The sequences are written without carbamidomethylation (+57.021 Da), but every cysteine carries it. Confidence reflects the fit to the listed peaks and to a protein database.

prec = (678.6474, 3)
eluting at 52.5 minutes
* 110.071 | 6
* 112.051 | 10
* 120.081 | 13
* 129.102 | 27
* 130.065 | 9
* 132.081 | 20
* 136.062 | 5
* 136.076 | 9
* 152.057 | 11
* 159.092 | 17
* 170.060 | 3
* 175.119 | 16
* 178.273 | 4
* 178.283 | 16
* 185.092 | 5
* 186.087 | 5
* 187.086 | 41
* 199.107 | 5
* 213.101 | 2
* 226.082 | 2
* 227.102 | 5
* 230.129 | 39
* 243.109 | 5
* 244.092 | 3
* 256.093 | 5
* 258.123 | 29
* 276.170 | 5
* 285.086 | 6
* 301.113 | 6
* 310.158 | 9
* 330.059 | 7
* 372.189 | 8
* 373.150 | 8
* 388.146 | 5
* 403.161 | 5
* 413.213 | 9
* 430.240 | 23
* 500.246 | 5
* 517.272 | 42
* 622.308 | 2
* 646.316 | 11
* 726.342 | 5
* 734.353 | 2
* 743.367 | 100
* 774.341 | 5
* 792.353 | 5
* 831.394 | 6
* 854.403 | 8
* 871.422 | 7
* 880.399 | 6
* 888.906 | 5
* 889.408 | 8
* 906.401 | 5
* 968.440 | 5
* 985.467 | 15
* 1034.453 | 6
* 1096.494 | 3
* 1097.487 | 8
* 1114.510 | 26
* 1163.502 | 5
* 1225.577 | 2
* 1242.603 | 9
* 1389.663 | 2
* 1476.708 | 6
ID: AWDGQSFKENQPESPSAR (confidence 99%)
Elemental formula: C87H128N26O31
Monoisotopic mass: 2032.9239 Da
Precursor error: -1.7 ppm
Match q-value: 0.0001
Precursor neutral mass: 2032.920 Da
Residues whose order the peaks leave open: A1-W2, G4-Q5, P15-A17
Interpreted peaks: 120.08 [immonium F], 159.09 [immonium W], 175.12 [y1], 185.09 [int SP], 186.09 [int GQ], 199.11 [int PE-CO], 226.08 [int EN-H2O], 227.10 [int PE], 230.13 [a2], 243.11 [int NQ], 244.09 [int EN], 258.12 [b2], 276.17 [int FK], 301.11 [int DGQ], 372.19 [y7++], 373.15 [b3], 388.15 [int DGQS], 413.21 [y4-NH3], 430.24 [y4], 500.25 [y5-NH3], 517.27 [y5], 646.32 [y6], 726.34 [y7-NH3], 743.37 [y7], 831.39 [y15++], 854.40 [y8-NH3], 871.42 [y8], 880.40 [y16-NH3++], 888.91 [y16++], 889.41 [y16++ isotope], 968.44 [y9-NH3], 985.47 [y9], 1096.49 [y10-H2O], 1097.49 [y10-NH3], 1114.51 [y10], 1163.50 [b10], 1225.58 [y11-NH3], 1242.60 [y11], 1389.66 [y12], 1476.71 [y13]

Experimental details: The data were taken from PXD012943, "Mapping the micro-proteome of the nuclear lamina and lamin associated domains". The sample originates from Mus musculus. Protein cleavage by trypsin. Measured on LTQ Orbitrap (HCD).